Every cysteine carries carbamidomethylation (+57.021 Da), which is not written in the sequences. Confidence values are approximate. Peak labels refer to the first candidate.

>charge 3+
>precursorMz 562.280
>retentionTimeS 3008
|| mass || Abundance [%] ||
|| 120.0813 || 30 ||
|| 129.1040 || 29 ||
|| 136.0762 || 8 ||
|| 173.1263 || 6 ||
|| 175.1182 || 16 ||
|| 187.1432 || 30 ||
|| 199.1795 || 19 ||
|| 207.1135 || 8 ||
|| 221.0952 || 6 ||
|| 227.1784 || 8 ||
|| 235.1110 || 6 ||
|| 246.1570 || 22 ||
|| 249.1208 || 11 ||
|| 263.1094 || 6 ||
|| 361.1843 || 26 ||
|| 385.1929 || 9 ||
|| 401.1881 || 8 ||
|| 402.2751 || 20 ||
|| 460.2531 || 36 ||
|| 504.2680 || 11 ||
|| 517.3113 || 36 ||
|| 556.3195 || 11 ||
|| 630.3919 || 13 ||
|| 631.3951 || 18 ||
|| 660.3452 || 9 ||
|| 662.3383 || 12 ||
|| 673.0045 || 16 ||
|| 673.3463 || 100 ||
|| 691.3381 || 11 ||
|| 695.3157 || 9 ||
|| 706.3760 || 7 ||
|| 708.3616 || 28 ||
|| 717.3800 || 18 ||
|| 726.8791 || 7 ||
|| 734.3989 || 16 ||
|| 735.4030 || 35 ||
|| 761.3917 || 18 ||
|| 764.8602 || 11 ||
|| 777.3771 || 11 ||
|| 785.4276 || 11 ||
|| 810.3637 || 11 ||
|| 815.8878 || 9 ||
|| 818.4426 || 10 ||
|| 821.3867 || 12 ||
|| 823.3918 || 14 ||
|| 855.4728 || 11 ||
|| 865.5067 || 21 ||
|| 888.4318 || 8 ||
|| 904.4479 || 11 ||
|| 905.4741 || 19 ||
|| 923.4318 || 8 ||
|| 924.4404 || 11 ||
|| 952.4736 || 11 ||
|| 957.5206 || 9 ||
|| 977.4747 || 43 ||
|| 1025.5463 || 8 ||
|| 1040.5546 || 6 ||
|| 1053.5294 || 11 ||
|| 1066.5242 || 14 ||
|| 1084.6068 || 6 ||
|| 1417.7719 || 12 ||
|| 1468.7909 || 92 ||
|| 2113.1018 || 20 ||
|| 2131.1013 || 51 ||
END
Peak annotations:
  175.12 y1
  246.16 y2
  361.18 y3
  460.25 y4
  708.36 y6
  823.39 y7
  924.44 y8
  691.34 y12^2+
  764.86 y13^2+
  660.35 b6
  761.39 b7
  977.47 b9
  129.10 a2
  120.08 imm F
Peptide candidates:
- GVFREATTDFTVDAR (confidence 99%)
Matched intensity: 27%; Measured neutral mass: 1683.818 Da

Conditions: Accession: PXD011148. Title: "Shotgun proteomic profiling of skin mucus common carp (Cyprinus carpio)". Source species: Cyprinus carpio. Sample conditions: material: skin mucus; treatment: Ichthyophthirius multifiliis exposure by cohabitation; time: 9 days post-exposure; group: exposed 9 days. Digestion enzyme: trypsin. Data acquired on TripleTOF 5600.